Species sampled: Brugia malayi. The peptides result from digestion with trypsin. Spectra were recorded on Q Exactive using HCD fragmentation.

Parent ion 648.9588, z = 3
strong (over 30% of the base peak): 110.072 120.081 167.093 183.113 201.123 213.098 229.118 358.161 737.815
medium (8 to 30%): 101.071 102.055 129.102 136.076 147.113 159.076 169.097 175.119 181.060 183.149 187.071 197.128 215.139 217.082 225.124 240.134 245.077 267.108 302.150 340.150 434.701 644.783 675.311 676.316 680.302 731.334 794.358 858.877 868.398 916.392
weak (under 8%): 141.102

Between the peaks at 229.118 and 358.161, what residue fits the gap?
The peaks are 129.043 apart, matching glutamate (E) with residue mass 129.043.

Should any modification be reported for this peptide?
Modified: yes (carbamidomethylation on H16).

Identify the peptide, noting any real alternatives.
{"LDEIDAADSFHEEFLH(+57.02)": "highly likely, 90%"}

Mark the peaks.
102.055 [imm E], 110.072 [imm H], 120.081 [imm F], 159.076 [int. DA-CO], 187.071 [int. DA], 201.123 [a2], 213.098 [y1], 217.082 [int. DE-CO], 229.118 [b2], 245.077 [int. DE], 267.108 [int. HE], 340.150 [b3-H2O], 358.161 [b3], 434.701 [y6^2], 644.783 [y10^2], 680.302 [y11^2], 731.334 [y5], 737.815 [y12^2], 794.358 [y13^2], 858.877 [y14^2], 868.398 [y6], 916.392 [y15^2]

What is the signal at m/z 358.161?
At m/z 358.161 the ion is b3, which denotes the first 3 residues (LDE), charge 1+.

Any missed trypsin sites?
None present.

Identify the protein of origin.
Innexin (Bma-inx-13, A0A4E9FKJ5), residues 393 to 408.